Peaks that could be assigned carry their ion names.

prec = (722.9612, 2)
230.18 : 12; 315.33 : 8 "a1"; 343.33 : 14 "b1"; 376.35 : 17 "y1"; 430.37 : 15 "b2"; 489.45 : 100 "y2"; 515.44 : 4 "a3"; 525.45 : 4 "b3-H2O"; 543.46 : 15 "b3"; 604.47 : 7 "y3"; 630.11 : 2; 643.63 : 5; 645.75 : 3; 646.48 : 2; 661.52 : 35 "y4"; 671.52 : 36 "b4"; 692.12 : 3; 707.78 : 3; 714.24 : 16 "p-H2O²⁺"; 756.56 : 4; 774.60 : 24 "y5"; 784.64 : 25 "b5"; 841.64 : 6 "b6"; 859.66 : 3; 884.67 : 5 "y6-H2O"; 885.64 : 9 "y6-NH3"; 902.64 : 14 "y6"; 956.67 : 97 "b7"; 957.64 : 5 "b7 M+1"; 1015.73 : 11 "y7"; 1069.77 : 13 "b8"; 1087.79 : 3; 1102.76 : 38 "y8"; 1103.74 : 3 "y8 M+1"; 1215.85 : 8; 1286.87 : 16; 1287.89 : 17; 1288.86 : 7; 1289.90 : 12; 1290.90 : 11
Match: (tmt)-ISLQIGDIK(tmt) - very high, 99%
Chemical formula: C60[13C]8H119N13[15N]2O18 | Calculated monoisotopic mass: 1443.9067 Da | Mass error: +0.8 ppm | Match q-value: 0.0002 | Organism: Homo sapiens | Neutral mass: 1443.908 Da | Order not fixed by the main ion series: none

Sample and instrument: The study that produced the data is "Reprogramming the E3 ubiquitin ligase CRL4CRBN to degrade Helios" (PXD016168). The material is from Homo sapiens. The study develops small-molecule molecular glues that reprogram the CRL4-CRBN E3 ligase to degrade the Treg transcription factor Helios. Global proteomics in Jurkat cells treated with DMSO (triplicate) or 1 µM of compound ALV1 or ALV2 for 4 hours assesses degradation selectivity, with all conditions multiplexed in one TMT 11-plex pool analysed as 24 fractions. The peptides come from proteins digested with trypsin. Fragmentation: CID; instrument: Orbitrap Fusion Lumos. The fragment scans are low resolution (about ±0.5 m/z).